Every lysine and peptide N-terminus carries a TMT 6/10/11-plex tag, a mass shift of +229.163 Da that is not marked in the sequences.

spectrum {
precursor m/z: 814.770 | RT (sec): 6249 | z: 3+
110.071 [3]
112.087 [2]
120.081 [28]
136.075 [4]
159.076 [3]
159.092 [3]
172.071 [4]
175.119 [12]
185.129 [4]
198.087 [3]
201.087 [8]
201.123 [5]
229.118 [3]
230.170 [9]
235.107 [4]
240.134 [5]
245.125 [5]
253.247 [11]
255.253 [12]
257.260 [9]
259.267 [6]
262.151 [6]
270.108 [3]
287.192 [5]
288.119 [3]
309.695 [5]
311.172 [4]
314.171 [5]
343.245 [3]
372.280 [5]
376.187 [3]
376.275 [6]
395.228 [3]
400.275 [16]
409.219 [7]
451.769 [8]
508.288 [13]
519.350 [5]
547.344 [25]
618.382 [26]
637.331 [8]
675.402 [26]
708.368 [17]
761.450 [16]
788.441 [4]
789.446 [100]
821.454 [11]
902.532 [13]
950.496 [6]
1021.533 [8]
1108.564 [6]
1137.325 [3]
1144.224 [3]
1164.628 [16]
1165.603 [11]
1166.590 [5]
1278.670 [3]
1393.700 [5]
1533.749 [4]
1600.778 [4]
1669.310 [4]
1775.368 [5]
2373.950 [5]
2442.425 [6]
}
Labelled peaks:
| m/z | ion |
|---|---|
| 175.119 | y1 +R |
| 262.151 | y2 +S |
| 409.219 | y3 +F |
| 508.288 | y4 +V |
| 637.331 | y5 +E |
| 708.368 | y6 +A |
| 821.454 | y7 +L |
| 950.496 | y8 +E |
| 1021.533 | y9 +A |
| 1108.564 | y10 +S |
| 1278.670 | y12 +LG |
| 1393.700 | y13 +D |
| 287.192 | b1 +G |
| 400.275 | b2 +I |
| 547.344 | b3 +F |
| 618.382 | b4 +A |
| 675.402 | b5 +G |
| 789.446 | b6 +N |
| 902.532 | b7 +I |
| 1164.628 | b9 +FD |
| 245.125 | y2-NH3 |
| 372.280 | a2 |
| 519.350 | a3 |
| 761.450 | a6 |
| 159.076 | int. SA |
| 172.071 | int. GN |
| 185.129 | int. LA |
| 201.087 | int. AE |
| 201.123 | int. DL-CO |
| 229.118 | int. DL |
| 235.107 | int. FS |
| 270.108 | int. SAE-H2O |
| 288.119 | int. SAE |
| 314.171 | int. AEL |
| 376.187 | int. IFD |
| 112.087 | imm(R-NH3) |
| 120.081 | imm(F) |
| 230.170 | tag ion |
Likeliest peptide: GIFAGNIFDLGSAELAEVFSR
Estimated probability: 99%
Modifications: only the fixed ones
Formula: C109[13C]4H173N26[15N]O33
Calculated mass: 2441.2794 Da
Protein: Damage-control phosphatase ARMT1-like metal-binding domain-containing protein (KIW84_063540, A0A9D4WA49)
Protein positions: 219-239
Taxon: Pisum sativum
Neutral mass: 2441.288 Da
Residues whose order the peaks leave open: L10-G11

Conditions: The specimen is from Lathyrus oleraceus subsp. oleraceus. Experimental condition: material: seed protein isolate. Digestion: trypsin. Acquisition instrument: Q Exactive.